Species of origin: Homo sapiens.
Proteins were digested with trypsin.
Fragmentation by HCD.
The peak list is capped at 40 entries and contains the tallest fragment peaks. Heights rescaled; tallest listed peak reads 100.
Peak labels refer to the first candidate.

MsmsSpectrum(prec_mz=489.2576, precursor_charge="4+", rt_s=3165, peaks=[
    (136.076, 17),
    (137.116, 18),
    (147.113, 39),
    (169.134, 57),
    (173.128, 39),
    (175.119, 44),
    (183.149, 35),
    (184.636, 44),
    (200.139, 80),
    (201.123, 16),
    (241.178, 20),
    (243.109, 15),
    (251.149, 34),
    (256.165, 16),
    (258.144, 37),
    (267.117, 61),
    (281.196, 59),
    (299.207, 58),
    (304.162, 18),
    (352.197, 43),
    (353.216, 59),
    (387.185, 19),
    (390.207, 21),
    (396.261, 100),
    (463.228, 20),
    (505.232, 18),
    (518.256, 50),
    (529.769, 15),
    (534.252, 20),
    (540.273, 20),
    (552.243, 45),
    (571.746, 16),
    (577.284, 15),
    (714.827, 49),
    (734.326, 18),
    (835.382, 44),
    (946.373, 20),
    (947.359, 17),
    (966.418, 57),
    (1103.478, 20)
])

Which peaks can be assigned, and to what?
b4 (396.261), b2 (200.139), b3-18 (281.196), b3 (299.207), y8 (966.418), y4 (518.256), y12-17^2 (714.827), y9^2 (552.243), y7 (835.382), int TLH (352.197), y1 (147.113), y2-18 (258.144), int LH (251.149), y9 (1103.478), y3-17 (387.185), y6 (734.326), int NQ (243.109)

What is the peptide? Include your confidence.
AKVPLQTLHMTSENQEK (0.99)

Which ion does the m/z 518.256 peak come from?
m/z 518.256 = y4; the last 4 residues (NQEK), charge 1+.

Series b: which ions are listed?
b2, b3 and b4.